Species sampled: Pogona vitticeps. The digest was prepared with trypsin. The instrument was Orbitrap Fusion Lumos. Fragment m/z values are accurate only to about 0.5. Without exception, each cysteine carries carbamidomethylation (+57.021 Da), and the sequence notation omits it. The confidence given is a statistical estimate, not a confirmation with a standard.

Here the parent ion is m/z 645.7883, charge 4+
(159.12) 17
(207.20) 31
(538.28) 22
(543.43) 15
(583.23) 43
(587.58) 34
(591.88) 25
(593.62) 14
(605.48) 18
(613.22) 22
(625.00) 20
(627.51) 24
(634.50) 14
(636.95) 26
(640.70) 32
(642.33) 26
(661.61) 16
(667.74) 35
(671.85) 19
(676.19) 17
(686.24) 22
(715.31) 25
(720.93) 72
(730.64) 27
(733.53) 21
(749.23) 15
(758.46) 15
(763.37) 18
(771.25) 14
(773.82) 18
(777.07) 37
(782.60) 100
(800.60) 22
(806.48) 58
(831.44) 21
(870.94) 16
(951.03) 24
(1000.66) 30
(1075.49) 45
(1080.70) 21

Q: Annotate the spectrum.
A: 831.44 y7, 1075.49 y9, 730.64 y12²⁺, 773.82 y13²⁺, 870.94 y15²⁺, 951.03 y16²⁺, 634.50 y16³⁺, 1000.66 y17²⁺, 667.74 y17³⁺, 1080.70 y18²⁺, 720.93 y18³⁺, 806.48 y20³⁺, 207.20 a2, 538.28 y5-H2O or y9²⁺, 159.12 imm W

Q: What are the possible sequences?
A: YAWCVCGHSQKQPFCDGSHKK - secure, 99%

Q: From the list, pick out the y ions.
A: y7, y9, y12, y13, y15, y16, y17, y18 and y20.

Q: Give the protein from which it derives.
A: CDGSH iron-sulfur domain-containing protein 3, mitochondrial (CISD3, A0A6J0T2S2), residues 79 to 99.

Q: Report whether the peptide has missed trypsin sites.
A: Cleavage was missed after K11 and K20, for a total of 2.

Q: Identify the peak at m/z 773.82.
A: The ion y13²⁺ gives the peak at m/z 773.82; it corresponds to the last 13 residues (SQKQPFCDGSHKK), charge 2+.